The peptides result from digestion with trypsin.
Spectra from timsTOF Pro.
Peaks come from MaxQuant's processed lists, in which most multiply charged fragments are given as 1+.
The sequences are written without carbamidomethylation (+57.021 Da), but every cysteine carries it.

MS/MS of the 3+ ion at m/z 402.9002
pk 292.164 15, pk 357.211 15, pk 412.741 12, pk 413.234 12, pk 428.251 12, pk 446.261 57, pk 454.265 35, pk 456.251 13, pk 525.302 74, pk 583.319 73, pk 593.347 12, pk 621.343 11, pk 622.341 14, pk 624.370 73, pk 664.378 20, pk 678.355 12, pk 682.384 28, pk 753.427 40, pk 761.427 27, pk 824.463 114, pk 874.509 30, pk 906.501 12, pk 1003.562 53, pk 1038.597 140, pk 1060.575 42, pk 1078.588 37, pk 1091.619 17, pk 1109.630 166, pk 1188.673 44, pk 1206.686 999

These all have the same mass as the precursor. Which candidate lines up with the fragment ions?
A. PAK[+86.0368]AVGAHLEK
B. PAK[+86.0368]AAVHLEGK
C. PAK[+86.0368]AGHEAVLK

Option B: PAK[+86.0368]AAVHLEGK. The b and y ion matches total 7 for A, 15 for B and 7 for C.

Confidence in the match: 0.90
Marked peaks:
292.164 → y5 2+
357.211 → internal AK[+86.0368]A
428.251 → y4-H2O
446.261 → y4
454.265 → b4
525.302 → b5
583.319 → y5
624.370 → b6
664.378 → y6-H2O
682.384 → y6
753.427 → y7
761.427 → b7
824.463 → y8
874.509 → b8
1003.562 → b9
1038.597 → y9
1060.575 → b10
1091.619 → y10-H2O
1109.630 → y10
1206.686 → p